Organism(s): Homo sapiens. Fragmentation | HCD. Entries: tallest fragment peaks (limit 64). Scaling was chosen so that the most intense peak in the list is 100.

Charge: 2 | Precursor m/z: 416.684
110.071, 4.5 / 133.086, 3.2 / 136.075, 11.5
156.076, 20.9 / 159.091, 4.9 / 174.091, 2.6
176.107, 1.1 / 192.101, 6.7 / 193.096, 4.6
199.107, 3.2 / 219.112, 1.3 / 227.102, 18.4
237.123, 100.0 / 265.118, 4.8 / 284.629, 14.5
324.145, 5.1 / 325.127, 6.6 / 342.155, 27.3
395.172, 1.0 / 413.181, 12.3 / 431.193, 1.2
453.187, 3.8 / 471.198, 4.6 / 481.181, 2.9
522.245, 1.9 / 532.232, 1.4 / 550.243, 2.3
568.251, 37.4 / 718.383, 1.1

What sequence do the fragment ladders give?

Precursor m/z 416.684 at 2+ works out to 831.353 Da neutral mass.

Here is the y series, read from the C-terminus and starting from water plus a proton (19.018):
y1 156.076: +137.058 = H
y2 342.155: +186.079 = W
y3 471.198: +129.043 = E
y4 568.251: +97.053 = P
Gap between the last y ion and the whole peptide (MH+): 264.11 = possibly T + Y (order not shown)

Putting the steps together: (264.11 Da)PEWH. This is not a full sequence.

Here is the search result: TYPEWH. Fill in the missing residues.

TY weighs 264.111, for the gap of 264.11.
The peptide's calculated mass is 831.355 Da.

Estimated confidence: probable, 95%
Interpreted peaks: 156.076 [y1], 342.155 [y2], 471.198 [y3], 568.251 [y4], 284.629 [y4²⁺], 265.118 [b2], 324.145 [y2-H2O], 453.187 [y3-H2O], 550.243 [y4-H2O], 237.123 [a2], 199.107 [internal PE-CO], 227.102 [internal PE], 395.172 [internal PEW-H2O], 413.181 [internal PEW], 110.071 [imm. H], 136.075 [imm. Y], 159.091 [imm. W]